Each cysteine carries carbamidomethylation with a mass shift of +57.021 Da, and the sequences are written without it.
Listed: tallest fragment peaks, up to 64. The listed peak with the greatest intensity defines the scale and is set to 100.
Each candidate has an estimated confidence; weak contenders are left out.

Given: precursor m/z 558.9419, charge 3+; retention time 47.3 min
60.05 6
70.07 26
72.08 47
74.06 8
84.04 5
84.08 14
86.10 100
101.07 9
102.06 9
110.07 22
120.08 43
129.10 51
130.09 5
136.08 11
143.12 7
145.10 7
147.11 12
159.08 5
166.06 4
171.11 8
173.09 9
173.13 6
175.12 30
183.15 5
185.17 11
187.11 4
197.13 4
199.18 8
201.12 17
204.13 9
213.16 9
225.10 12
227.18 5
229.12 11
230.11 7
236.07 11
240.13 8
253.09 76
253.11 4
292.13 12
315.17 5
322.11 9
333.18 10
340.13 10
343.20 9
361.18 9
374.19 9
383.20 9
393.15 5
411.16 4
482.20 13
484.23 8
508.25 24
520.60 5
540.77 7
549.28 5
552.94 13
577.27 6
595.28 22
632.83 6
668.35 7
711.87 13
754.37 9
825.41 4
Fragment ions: 60.05 is imm S; 84.04 is imm E-H2O; 84.08 is imm K-NH3; 86.10 is imm L/I; 102.06 is imm E; 110.07 is imm H; 120.08 is imm F; 159.08 is internal SA; 173.13 is internal IS-CO; 175.12 is y1; 199.18 is internal II-CO; 201.12 is internal IS; 225.10 is a2; 227.18 is internal II; 230.11 is internal SAA; 253.09 is b2; 322.11 is b3-H2O; 340.13 is b3; 343.20 is internal SAAI; 361.18 is y3; 374.19 is y6-H2O++; 383.20 is y6++; 393.15 is b4-H2O; 411.16 is b4; 482.20 is b5; 484.23 is y8++; 508.25 is y4; 520.60 is y14+++; 540.77 is y9++; 552.94 is precursor-H2O+++; 577.27 is b6-H2O; 595.28 is b6; 632.83 is y11++; 668.35 is y12++; 711.87 is y13++
Call: DHSAAIISDEKFADR (confidence 99%)
Modifications: none; Intensity explained: 63%; Bond coverage: 11 of 14; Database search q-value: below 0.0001; Taxon: Cryptococcus neoformans; Residues the ladder does not order: S8-D9, E10-K11, A13-D14

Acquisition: In terms of species, the sample is from Cryptococcus neoformans VNI. Recorded for this sample: strain: clinical isolate 2807 (VNI); material: cytoplasmic protein extract of yeast cells; medium: minimal medium. The proteins underwent trypsin digestion. Tandem mass spectra were obtained on Q Exactive HF.